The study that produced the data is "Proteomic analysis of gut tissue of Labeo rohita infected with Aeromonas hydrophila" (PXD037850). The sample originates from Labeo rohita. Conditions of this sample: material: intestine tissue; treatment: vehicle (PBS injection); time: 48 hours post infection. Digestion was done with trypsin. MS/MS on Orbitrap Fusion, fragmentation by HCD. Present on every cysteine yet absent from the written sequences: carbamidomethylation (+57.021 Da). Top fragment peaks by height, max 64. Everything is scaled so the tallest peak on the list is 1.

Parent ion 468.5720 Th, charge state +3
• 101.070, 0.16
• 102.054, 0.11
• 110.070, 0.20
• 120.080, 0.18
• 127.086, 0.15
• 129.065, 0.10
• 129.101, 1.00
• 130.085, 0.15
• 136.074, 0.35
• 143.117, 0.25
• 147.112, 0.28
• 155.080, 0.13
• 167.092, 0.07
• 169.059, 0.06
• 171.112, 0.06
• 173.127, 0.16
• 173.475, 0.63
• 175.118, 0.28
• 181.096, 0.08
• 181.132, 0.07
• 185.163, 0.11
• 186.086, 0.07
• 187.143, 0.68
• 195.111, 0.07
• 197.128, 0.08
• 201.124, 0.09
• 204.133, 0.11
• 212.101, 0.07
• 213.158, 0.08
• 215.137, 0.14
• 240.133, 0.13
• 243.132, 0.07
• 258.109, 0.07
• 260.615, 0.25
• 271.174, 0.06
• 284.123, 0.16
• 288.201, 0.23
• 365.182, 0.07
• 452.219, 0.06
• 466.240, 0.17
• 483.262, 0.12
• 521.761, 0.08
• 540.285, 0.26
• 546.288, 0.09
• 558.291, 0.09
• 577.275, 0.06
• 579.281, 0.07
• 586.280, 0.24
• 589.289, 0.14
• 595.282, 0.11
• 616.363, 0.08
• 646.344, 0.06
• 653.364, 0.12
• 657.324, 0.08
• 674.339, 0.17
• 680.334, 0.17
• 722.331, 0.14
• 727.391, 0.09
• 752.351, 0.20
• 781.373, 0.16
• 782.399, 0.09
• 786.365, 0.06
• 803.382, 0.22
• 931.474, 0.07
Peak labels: 101.070: immonium Q, 102.054: immonium E, 175.118: y1, 187.143: a2, 197.128: b2-H2O, 215.137: b2, 271.174: y2-NH3, 288.201: y2, 466.240: y7++, 521.761: y8-H2O++, 546.288: y4, 586.280: y9-H2O++, 595.282: y9++, 657.324: y5-NH3, 674.339: y5, 786.365: y6-NH3, 803.382: y6, 931.474: y7
Best match: TLEEKEQEELR
Assignment confidence: 99%
Modifications: none
Chemical formula: C58H98N16O24
Calculated mass: 1402.6940 Da
Matched intensity: 30%
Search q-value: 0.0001
Neutral mass: 1402.694 Da